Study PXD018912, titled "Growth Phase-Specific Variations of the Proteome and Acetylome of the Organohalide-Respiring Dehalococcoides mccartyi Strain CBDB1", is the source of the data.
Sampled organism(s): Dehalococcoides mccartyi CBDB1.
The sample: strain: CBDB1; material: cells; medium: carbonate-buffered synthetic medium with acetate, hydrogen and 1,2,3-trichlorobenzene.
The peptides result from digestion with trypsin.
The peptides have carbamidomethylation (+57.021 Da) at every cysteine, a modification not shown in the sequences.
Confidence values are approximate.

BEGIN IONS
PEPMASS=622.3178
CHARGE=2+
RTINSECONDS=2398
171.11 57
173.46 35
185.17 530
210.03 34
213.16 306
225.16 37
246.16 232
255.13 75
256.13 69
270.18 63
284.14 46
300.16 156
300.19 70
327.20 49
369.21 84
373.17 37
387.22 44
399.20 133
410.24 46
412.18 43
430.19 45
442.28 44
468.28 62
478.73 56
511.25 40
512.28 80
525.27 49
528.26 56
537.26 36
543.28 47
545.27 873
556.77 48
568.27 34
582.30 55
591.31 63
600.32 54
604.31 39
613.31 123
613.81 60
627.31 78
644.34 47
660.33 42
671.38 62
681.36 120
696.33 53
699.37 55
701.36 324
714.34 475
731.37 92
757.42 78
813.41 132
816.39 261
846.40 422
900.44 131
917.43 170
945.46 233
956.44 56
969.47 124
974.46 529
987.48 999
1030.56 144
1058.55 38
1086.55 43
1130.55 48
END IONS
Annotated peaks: 246.16 [y2], 545.27 [y5], 644.34 [y6], 701.36 [y7], 816.39 [y8], 917.43 [y9], 974.46 [y10], 537.26 [y11^2], 1130.55 [y12], 171.11 [b2], 270.18 [b3], 327.20 [b4], 543.28 [b6], 699.37 [b8], 627.31 [y6-17], 956.44 [y10-18], 478.73 [y10-18^2], 528.26 [y11-18^2], 556.77 [y12-18^2], 410.24 [b5-18], 525.27 [b6-18], 681.36 [b8-18], 671.38 [a8], 613.31 [precursor-18^2], 613.81 [precursor-17^2], 373.17 [int(VGTD)]
Candidates, best first:
  LGVGTDGVPSDAR | very high
PTMs: none
Precursor error: +0.5 ppm
Protein match: Uncharacterized protein (cbdbA797, A0A916NUW7)
Species: Dehalococcoides mccartyi
Neutral mass: 1242.621 Da
Stretches of unproven order: P9-D11, A12-R13